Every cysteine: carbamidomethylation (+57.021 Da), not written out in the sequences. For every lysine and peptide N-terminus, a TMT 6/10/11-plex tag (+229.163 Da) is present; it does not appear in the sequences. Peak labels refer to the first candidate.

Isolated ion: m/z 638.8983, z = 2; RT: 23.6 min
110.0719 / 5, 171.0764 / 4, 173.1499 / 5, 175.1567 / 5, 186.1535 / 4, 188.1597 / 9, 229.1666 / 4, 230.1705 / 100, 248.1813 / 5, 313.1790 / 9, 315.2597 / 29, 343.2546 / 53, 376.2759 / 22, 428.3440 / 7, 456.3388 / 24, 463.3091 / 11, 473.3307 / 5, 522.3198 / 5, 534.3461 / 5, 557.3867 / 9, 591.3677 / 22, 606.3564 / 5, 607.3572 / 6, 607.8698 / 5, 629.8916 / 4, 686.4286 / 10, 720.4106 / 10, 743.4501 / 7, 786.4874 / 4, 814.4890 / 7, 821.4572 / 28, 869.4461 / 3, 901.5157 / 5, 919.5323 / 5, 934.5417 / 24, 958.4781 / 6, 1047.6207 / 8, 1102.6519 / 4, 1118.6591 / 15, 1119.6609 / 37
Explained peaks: {"y1+ +K": 376.2759, "y2+ +S": 463.3091, "y3+ +A": 534.3461, "y4+ +G": 591.3677, "y5+ +E": 720.4106, "y6+ +T": 821.4572, "y7+ +I": 934.5417, "b1+ +L": 343.2546, "b2+ +I": 456.3388, "b3+ +T": 557.3867, "b4+ +E": 686.4286, "b5+ +G": 743.4501, "b6+ +A": 814.4890, "b7+ +S": 901.5157, "a1+": 315.2597, "a2+": 428.3440, "a6+": 786.4874, "prec-H2O++": 629.8916, "intact tag": 230.1705}
Top candidate: LITEGASK (high, 99%)
Theoretical neutral mass: 1275.7804 Da | Backbone bonds with an ion: 7 of 7 | Precursor neutral mass: 1275.782 Da | Residues the ladder does not order: none

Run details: Derived from Homo sapiens. Sample details: run type: fraction series; material: synovial tissue; mixed groups: rheumatoid arthritis pools and osteoarthritis pools; extract: high pH reversed-phase peptide fraction. Digestion of the proteins employed trypsin. Tandem mass spectra were obtained on Q Exactive by means of HCD fragmentation.